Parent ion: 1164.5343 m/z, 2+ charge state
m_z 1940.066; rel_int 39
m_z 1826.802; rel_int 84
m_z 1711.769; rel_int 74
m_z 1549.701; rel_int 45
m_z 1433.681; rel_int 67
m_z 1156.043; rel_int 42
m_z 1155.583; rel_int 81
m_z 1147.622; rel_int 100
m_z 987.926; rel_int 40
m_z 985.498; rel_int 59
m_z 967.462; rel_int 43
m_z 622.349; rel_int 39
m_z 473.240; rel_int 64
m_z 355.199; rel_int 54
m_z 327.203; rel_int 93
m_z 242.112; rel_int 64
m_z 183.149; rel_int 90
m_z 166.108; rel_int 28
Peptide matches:
1) SGPIFDYDYDGLHDTEDKIK (0.90)
Formula: C104H150N24O37
Share of listed intensity explained: 58%
From protein: Autotaxin (ENPP2, Q13822)
Residues: 735-754
Species: Homo sapiens
Specificity: one end was not made by the enzyme
Fragment ions: 327.20 -> a4, 1826.80 -> y15, 1155.58 -> y10, 1711.77 -> y14, 1433.68 -> y12, 242.11 -> b3, 473.24 -> PIFD internal, 985.50 -> y8, 355.20 -> b4

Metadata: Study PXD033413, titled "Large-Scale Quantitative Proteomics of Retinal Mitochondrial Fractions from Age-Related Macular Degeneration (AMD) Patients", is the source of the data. In terms of species, the sample is from Homo sapiens. Experimental condition: material: retinal pigment epithelium, organelle-enriched fraction; clinical group: early AMD (Minnesota Grading System stage 2). Cleavage enzyme: trypsin. Instrument | Orbitrap Fusion Lumos.